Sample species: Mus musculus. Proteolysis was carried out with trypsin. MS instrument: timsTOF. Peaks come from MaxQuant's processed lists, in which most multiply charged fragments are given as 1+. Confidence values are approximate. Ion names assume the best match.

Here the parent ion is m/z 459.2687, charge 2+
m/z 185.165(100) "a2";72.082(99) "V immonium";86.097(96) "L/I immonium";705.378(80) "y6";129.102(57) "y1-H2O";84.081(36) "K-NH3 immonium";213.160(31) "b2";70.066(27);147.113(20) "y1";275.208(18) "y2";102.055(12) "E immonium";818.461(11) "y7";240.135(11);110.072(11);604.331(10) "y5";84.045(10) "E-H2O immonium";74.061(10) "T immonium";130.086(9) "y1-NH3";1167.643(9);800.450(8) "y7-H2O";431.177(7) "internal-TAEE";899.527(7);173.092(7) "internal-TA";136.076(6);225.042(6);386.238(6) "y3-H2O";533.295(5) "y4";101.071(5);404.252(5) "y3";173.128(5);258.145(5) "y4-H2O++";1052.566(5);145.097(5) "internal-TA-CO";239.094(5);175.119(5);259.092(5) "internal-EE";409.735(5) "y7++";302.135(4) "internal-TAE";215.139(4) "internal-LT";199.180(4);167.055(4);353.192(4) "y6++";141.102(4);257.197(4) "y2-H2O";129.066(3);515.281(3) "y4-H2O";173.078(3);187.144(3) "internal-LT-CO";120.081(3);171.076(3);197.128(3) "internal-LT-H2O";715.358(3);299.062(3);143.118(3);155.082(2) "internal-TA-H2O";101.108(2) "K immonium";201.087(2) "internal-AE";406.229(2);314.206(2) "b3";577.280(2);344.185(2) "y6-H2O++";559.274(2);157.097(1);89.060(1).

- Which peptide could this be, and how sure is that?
  1. VLTAEEKK (99%)

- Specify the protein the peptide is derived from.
  Secretogranin-1 (Chgb, P16014), residues 647 to 654.

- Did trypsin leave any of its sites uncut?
  1: after K7.